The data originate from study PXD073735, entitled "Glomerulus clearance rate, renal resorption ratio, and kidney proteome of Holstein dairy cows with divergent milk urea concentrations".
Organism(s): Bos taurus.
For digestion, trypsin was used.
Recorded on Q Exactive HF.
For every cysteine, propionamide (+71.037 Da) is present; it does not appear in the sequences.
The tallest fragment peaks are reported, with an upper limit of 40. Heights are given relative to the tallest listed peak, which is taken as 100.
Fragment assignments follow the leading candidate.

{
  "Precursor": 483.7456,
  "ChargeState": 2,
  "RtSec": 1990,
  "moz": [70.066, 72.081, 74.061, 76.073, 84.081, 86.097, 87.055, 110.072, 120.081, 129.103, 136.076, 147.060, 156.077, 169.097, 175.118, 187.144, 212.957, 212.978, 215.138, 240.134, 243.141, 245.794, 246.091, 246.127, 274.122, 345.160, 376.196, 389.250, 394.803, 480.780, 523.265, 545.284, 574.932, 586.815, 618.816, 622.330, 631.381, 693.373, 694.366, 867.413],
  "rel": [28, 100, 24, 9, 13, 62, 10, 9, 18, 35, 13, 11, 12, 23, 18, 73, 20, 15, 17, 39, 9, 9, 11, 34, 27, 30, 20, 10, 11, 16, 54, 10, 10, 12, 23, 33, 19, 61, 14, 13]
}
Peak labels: 72.081: imm V; 120.081: imm F; 175.118: y1; 246.091: int. CA; 246.127: a2; 274.122: b2; 345.160: b3; 376.196: y4; 523.265: y5; 622.330: y6; 693.373: y7; 867.413: y8
Potential peptides:
#1 VCAVFGGSR [0.99]
Mods: only the fixed ones; Formula: C41H67N13O12S; Intensity explained: 43%; From protein: 3-oxoacyl-[acyl-carrier-protein] reductase (CBR4, A4IFA7); Organism: Bos taurus; Residues the ladder does not order: G6-S8